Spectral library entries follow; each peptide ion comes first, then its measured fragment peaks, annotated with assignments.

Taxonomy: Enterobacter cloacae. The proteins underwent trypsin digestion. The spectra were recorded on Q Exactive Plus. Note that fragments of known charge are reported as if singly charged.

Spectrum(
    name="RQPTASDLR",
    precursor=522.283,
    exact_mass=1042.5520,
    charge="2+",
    moz=np.array([1043.5610,1041.4761,1026.5356,999.5374,984.5176,887.4592,869.4442,759.4011,756.3644,739.3384,684.3813,513.2858,423.1986,418.0352,417.0351,416.0373,395.2049,361.0249,360.0294,347.9742,346.9749,345.9772,310.1144,301.0582,300.0625,299.0618,288.2032,285.1674,283.0483,282.0513,271.1767,268.1419,241.0928,240.1463,239.0958,224.0636,223.0636,175.1192,169.0522,168.0561,167.0557,158.0927,157.1086,151.0415,150.0449,149.0450,129.1021,115.0870,112.0873,110.0718,91.0580,86.0971,73.0474]),
    intensity=np.array([100,2,9,1,1,4,4,6,63,7,4,1,5,6,3,1,1,5,1,5,4,2,4,32,14,10,74,2,4,2,3,2,1,2,1,1,1,9,4,4,9,2,5,1,1,3,1,1,3,1,4,4,1]),
    assignment=["precursor","","","","","y8","b8","y7","b7","b7-NH3","","","","","","","","","","","","","","","","","y2","b2","","","y2-NH3","b2-NH3","","","","","","y1","","","","y1-NH3","y1-H2O","","","","","","R-NH3 immonium","","","L/I immonium",""]
)
ID confidence: 0.99

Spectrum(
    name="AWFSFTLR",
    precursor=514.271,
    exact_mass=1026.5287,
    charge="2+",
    moz=np.array([939.4739,770.4213,752.4077,659.3605,637.3882,636.3792,623.3531,602.3413,536.3202,473.2857,465.2169,416.2621,389.2527,372.2246,345.2270,336.1572,306.1621,288.2045,288.1344,284.1390,271.1772,268.1658,258.1246,235.1086,230.1296,229.1199,227.1763,215.1401,213.1030,207.1137,201.1241,199.1810,197.1278,187.1443,187.0872,185.1294,185.1075,175.1197,173.1294,170.0605,159.1134,159.0921,158.0939,157.1340,147.1131,143.1185,136.0762,132.0814,130.0657,129.1028,127.0874,120.0814,110.0719,104.0538,102.0557,101.0719,99.0560,88.0402,87.0561,86.0973,84.0816,84.0453,74.0610,72.0818]),
    intensity=np.array([3,100,7,3,2,1,43,3,10,2,1,2,3,1,3,1,2,2,2,1,2,2,41,2,33,3,2,2,2,2,5,4,1,1,39,1,1,12,1,3,2,14,3,2,2,2,4,18,7,6,3,20,6,1,4,3,24,2,1,55,5,4,4,12]),
    assignment=["y7-NH3","y6","y6-H2O","","","","y5","","y4","","","","y3","y3-NH3","","int. SFT","","y2","","","y2-NH3","","b2","int. FS","a2","","","int. TL","","int. FS-CO","","","int. TL-H2O","int. TL-CO","","","","y1","","","","W immonium","y1-NH3","","","","","","","","","F immonium","","","","","","","","L/I immonium","","","T immonium",""]
)
ID confidence: 0.99

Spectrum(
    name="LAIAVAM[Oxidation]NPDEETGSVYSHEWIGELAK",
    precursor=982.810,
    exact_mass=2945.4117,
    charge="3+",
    moz=np.array([2649.2170,2579.1895,2479.1243,2416.1057,2409.0786,2344.0930,2261.0396,2243.0161,2147.0000,2128.9846,2091.9644,2048.9597,1962.9608,1934.9011,1805.8719,1712.8066,1676.8330,1575.7899,1518.7427,1431.7201,1422.7747,1416.6526,1332.6624,1303.5732,1293.6592,1289.6132,1241.5464,1208.0687,1204.5536,1188.5458,1171.5708,1169.5977,1116.5420,1082.5623,1076.4554,1075.4801,969.4984,965.4620,958.9572,945.5055,939.4822,912.3969,816.4710,726.2929,630.3836,611.2706,525.2692,517.3015,468.3199,453.7760,426.2742,410.2360,369.2508,355.2350,341.2559,333.1240,331.2351,298.2129,297.1566,284.1973,256.1667,253.1915,242.1507,214.1192]),
    intensity=np.array([14,19,48,17,19,10,46,9,100,11,9,8,62,16,6,10,17,10,6,5,22,8,23,15,6,6,8,6,8,8,8,17,6,12,7,18,13,31,5,13,24,21,9,8,7,11,12,21,7,6,7,5,23,21,5,6,8,27,14,11,12,5,5,5]),
    assignment=["y24","","y22","","","y21-CH4SO","y20","y20-H2O","y19","y19-H2O","","","","y17","y16","","y15","y14","","y12","","","y11","","","","","","y21++","","","y10","","y9","","","","","y17-H2O++","y8","","","y7","","y6","","","y5","b5","","","","b4","int. AIAV","a4","int. AM[Oxidation]N","y3","b3","","int. IAV","int. AIA","","int. AVA",""]
)
ID confidence: 0.99

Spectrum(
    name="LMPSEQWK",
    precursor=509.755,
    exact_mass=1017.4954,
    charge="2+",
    moz=np.array([903.4905,802.4338,790.4041,789.3992,774.3802,767.5161,760.4542,757.3549,742.4222,687.3107,677.3256,647.3957,628.2747,600.2736,590.2930,572.2869,548.3238,481.3517,461.2511,444.2272,442.1946,396.2610,345.1408,333.1930,331.1619,314.1373,296.1257,271.1421,252.1099,249.1609,245.1324,233.1319,227.1759,217.1375,199.1809,197.1289,185.0927,181.1345,175.1195,171.1135,169.1340,159.0923,157.1342,157.0976,147.1132,143.1183,136.0762,130.0869,129.1027,127.0870,124.1128,120.0815,112.0873,110.0719,104.0536,102.0556,101.0718,88.0400,87.0560,86.0972,84.0816,84.0451,74.0609,72.0817]),
    intensity=np.array([1,2,7,2,100,5,3,2,5,1,25,4,5,4,6,2,1,2,3,3,9,2,2,5,1,3,2,2,3,4,5,3,3,37,6,2,3,2,6,2,53,2,1,4,5,3,6,3,11,3,1,3,1,9,4,3,3,1,2,48,8,3,3,9]),
    assignment=["","","","","y6","","","y6-NH3","","","y5","","int. PSEQW","","y4","y4-H2O","","","y3","y3-NH3","int. PSEQ","","int. SEQ","y2","","int. PSE","int. PSE-H2O","","","","b2","","","a2","","","int. PS","","","","","W immonium","","int. PS-CO","y1","","","y1-NH3","y1-H2O","","","","","","M immonium","E immonium","Q immonium","","","L/I immonium","K-NH3 immonium","E-H2O immonium","",""]
)
ID confidence: 0.99

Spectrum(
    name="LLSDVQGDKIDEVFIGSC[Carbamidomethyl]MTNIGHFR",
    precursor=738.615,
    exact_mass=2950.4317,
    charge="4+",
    moz=np.array([2725.2810,2707.2605,2523.2188,2406.1387,2296.1011,2254.1357,1979.0044,1865.9304,1803.8290,1638.7919,1539.7227,1477.7482,1446.7147,1395.6848,1392.6552,1374.6396,1333.6318,1313.6545,1299.6576,1279.5691,1262.5515,1261.5577,1261.5461,1222.5475,1186.5616,1168.5543,1158.5692,1135.5160,1128.5665,1087.4915,1071.5444,1032.5076,1015.4833,984.5040,975.4845,958.4557,942.4538,909.1080,904.4448,885.4313,868.4070,844.4434,843.4204,828.4163,827.4430,787.3671,757.3758,743.3972,658.3062,629.3545,613.3061,516.2689,459.2479,429.2377,415.2201,344.1461,322.1880,316.1523,305.0925,302.1356,261.1598,245.0768,233.1656,227.1759]),
    intensity=np.array([9,3,3,3,5,3,2,2,3,3,24,4,9,2,31,5,17,4,5,100,6,2,6,23,23,2,3,24,3,16,2,5,2,2,23,8,3,5,5,7,3,34,2,3,2,2,8,16,4,9,3,30,6,3,3,2,8,2,2,3,3,2,6,14]),
    assignment=["y24","y24-H2O","y22","y21-H2O","y20","","","","","y14","y13","","","","y12","y12-H2O","","b12","","y11","y11-NH3","y11-H2O","","y10","","","","y9","","","","","","","y8","y8-NH3","","","","","","y7","","b8","","","","y6","","y5","","y4","y3","b4","int. LSDV","int. DEV","y2","int. LSD","int. GSC[Carbamidomethyl]","int. SDV","int. FI","int. DE","int. FI-CO","b2"]
)
ID confidence: 0.99